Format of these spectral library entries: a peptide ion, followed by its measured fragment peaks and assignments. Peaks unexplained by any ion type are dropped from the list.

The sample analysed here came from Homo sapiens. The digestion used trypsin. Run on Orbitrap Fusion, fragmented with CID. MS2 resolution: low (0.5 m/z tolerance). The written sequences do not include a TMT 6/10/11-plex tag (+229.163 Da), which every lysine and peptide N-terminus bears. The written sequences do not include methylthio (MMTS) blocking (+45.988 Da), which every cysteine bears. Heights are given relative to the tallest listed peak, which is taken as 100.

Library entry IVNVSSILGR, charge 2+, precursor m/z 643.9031
315.27 13 a1
328.15 8 y3-17
343.25 26 b1
442.31 9 b2
556.33 15 b3
632.40 100 y6
635.02 67 parent-18^2
724.50 7 b5-18
845.35 26 y8
942.74 13 b7
944.77 45 y9
1055.81 9 b8
1112.68 11 b9
Match confidence: almost certain

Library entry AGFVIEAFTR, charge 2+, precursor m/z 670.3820
301.39 11 b1
494.36 100 y4
505.29 29 b3
604.43 29 b4
661.51 53 parent-18^2
717.58 25 b5
736.38 16 y6
846.51 75 b6
917.52 29 b7
918.44 11 b7 iso1
982.55 8 y8
1039.64 34 y9
1165.75 17 b9
Match confidence: almost certain